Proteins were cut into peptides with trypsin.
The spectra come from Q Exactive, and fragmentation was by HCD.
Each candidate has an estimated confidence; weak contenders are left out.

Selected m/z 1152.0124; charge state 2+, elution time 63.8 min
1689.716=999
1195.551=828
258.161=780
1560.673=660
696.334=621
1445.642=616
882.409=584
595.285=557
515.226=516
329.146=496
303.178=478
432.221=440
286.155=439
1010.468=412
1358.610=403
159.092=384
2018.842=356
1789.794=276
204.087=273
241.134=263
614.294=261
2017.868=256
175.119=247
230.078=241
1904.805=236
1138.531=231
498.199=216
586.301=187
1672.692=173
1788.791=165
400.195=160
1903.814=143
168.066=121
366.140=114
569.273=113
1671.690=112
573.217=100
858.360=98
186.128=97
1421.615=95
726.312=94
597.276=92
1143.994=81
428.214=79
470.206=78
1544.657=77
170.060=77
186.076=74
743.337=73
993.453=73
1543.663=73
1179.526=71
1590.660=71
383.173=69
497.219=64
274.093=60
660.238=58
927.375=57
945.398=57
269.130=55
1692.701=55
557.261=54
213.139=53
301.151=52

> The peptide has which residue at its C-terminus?
The residue is arginine (R).

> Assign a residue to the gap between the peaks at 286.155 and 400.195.
They sit 114.040 apart, and that matches asparagine (N) (residue mass 114.043).

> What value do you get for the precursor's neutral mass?
Neutral mass = 2 × (m/z − 1.00728) = 2302.010 Da.

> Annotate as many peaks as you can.
y(1)+ +R 175.119
y(2)+ +Q 303.178
y(3)+ +E 432.221
y(4)+ +Y 595.285
y(5)+ +T 696.334
y(6)+ +W 882.409
y(7)+ +Q 1010.468
y(8)+ +Q 1138.531
y(9)+ +G 1195.551
y(10)+ +Y 1358.610
y(11)+ +S 1445.642
y(12)+ +D 1560.673
y(13)+ +E 1689.716
y(14)+ +V 1788.791
y(15)+ +D 1903.814
y(16)+ +N 2017.868
b(2)+ +WV 286.155
b(3)+ +N 400.195
b(4)+ +D 515.226
b(5)+ +V 614.294
b(6)+ +E 743.337
b(7)+ +D 858.360
b(8)+ +S 945.398
y(7)-NH3+ 993.453
y(13)-NH3+ 1672.692
b(3)-NH3+ 383.173
b(4)-H2O+ 497.219
b(4)-NH3+ 498.199
b(6)-NH3+ 726.312
b(13)-NH3+ 1590.660
a(2)+ 258.161
a(5)+ 586.301
internal ND 230.078
internal VND 329.146
internal VNDV 428.214
imm(W) 159.092
y(14)+ M+1 1789.794
y(15)+ M+1 1904.805

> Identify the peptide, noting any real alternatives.
* WVNDVEDSYGQQWTYEQR 99%

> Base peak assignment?
The peak at m/z 1689.716 belongs to y(13)+, i.e. the last 13 residues (EDSYGQQWTYEQR), charge 1+.

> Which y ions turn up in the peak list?
y1, y2, y3, y4, y5, y6, y7, y8, y9, y10, y11, y12, y13, y14, y15 and y16.

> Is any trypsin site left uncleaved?
No.

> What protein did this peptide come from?
Sodium/potassium-transporting ATPase subunit alpha-1 (Atp1a1, Q8VDN2), residues 894 to 911.